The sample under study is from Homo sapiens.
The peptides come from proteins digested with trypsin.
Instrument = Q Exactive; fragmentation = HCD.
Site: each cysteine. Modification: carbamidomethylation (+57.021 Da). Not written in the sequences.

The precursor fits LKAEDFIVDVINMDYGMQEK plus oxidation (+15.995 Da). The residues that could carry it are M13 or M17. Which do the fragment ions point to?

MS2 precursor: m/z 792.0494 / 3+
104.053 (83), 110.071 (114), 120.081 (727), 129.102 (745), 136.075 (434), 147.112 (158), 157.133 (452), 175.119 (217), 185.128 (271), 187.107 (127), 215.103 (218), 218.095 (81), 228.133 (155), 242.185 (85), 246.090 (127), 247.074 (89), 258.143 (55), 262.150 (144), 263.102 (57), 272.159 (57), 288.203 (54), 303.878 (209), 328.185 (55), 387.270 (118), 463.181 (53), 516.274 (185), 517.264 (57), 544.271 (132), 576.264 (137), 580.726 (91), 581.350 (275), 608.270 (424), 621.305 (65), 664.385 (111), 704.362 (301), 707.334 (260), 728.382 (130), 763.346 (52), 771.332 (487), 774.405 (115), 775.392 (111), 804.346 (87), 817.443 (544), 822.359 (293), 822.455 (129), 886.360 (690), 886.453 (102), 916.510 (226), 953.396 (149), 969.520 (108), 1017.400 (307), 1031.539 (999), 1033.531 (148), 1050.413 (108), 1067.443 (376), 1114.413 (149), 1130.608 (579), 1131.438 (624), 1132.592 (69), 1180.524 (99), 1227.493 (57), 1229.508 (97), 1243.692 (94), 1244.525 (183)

The modification is assigned to M17: LKAEDFIVDVINMDYGM(+15.99)QEK. Fits M17, not M13: y5 at 608.270, y6 at 771.332 and y7 at 886.360.

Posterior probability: 0.99
Annotation: imm(M) (104.053) | imm(F) (120.081) | y1-H2O (129.102) | imm(Y) (136.075) | y1 (147.112) | int. VD-CO (187.107) | int. VD (215.103) | int. NM-CO (218.095) | int. IN (228.133) | b2 (242.185) | int. NM (246.090) | int. MD (247.074) | y2-H2O (258.143) | int. DF (263.102) | int. IVD (328.185) | int. AEDF (463.181) | b9^2 (516.274) | y5-CH4SO (544.271) | y5 (608.270) | b6 (704.362) | y6-CH4SO (707.334) | y6 (771.332) | b7 (817.443) | y7-CH4SO (822.359) | y7 (886.360) | b8 (916.510) | y8-CH4SO (953.396) | y8 (1017.400) | b9 (1031.539) | y9-CH4SO (1067.443) | y9-NH3 (1114.413) | b10 (1130.608) | y9 (1131.438) | y10-CH4SO (1180.524) | y10-NH3 (1227.493) | b11 (1243.692) | y10 (1244.525)